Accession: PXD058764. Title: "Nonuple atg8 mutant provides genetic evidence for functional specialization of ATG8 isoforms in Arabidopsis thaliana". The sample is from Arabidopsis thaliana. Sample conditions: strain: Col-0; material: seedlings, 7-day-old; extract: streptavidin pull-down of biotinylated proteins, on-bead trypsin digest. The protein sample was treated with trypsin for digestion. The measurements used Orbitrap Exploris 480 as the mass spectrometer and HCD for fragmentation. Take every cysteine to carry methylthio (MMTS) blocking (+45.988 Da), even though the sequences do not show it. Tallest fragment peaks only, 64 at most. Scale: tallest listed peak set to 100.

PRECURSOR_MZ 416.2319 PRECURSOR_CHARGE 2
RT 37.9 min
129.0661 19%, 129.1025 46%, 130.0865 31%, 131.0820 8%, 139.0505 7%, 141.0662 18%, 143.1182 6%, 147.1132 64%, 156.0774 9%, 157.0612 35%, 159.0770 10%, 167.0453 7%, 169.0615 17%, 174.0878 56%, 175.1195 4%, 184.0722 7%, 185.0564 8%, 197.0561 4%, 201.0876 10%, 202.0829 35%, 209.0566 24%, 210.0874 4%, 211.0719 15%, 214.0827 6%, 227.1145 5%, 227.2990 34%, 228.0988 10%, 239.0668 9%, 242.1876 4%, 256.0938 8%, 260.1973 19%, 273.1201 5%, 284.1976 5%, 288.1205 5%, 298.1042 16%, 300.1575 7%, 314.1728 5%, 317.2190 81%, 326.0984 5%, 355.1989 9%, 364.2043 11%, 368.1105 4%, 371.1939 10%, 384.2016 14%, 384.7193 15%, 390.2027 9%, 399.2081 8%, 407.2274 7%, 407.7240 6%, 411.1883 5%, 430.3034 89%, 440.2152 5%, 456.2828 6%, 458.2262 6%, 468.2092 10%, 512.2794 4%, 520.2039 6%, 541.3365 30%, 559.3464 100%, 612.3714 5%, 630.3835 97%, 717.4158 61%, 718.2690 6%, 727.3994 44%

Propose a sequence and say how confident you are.
NSAELGLK
Confidence: 0.95
Competing matches: none found

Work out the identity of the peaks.
| m/z | ion |
|---|---|
| 147.11 | y1 |
| 260.20 | y2 |
| 317.22 | y3 |
| 430.30 | y4 |
| 559.35 | y5 |
| 630.38 | y6 |
| 717.42 | y7 |
| 202.08 | b2 |
| 273.12 | b3 |
| 129.10 | y1-H2O |
| 130.09 | y1-NH3 |
| 242.19 | y2-H2O |
| 541.34 | y5-H2O |
| 612.37 | y6-H2O |
| 184.07 | b2-H2O |
| 185.06 | b2-NH3 |
| 256.09 | b3-NH3 |
| 174.09 | a2 |
| 407.23 | precursor-H2O++ |
| 407.72 | precursor-NH3++ |
| 131.08 | internal SA-CO |
| 141.07 | internal SA-H2O |
| 159.08 | internal SA |
| 201.09 | internal AE |
| 284.20 | internal LGL |
| 288.12 | internal SAE |
| 300.16 | internal ELG |
| 314.17 | internal AEL |
| 371.19 | internal AELG |

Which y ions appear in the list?
y1, y2, y3, y4, y5, y6 and y7.

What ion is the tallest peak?
Assignment for m/z 559.3464: y5, i.e. the last 5 residues (ELGLK), charge 1+.